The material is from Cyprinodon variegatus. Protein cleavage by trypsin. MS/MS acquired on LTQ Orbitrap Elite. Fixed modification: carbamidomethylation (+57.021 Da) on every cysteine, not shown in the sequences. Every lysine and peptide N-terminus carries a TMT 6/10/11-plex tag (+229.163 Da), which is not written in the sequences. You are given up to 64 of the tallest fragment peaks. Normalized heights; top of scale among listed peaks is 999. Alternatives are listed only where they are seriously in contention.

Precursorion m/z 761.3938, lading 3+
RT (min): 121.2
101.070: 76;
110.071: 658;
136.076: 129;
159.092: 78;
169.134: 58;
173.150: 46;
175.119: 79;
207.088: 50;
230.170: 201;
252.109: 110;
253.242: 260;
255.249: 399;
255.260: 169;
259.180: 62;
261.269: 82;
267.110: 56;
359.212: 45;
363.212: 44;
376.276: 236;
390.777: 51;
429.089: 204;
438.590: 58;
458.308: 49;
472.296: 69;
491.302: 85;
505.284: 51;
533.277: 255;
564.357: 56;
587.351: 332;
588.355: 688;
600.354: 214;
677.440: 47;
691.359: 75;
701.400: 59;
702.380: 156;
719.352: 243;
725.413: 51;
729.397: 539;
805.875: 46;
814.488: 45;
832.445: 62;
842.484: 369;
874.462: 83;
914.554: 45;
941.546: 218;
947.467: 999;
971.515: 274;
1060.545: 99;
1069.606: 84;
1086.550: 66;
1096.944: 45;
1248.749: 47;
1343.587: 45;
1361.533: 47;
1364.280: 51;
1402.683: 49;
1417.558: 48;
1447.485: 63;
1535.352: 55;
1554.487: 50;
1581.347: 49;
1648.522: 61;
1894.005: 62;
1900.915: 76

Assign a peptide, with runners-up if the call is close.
{"SSEWLDIHNPATN(+0.98)EVIAR": "98%"}

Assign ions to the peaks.
Imm-H 110.071, Imm-W 159.092, y1 175.119, cleaved tag 230.170, y4 458.308, a3 505.284, b3 533.277, y5 587.351, a4 691.359, y6 702.380, b4 719.352, b5 832.445, y8 874.462, b6 947.467, y9 971.515, b7 1060.545

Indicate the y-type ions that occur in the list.
y1, y4, y5, y6, y8 and y9.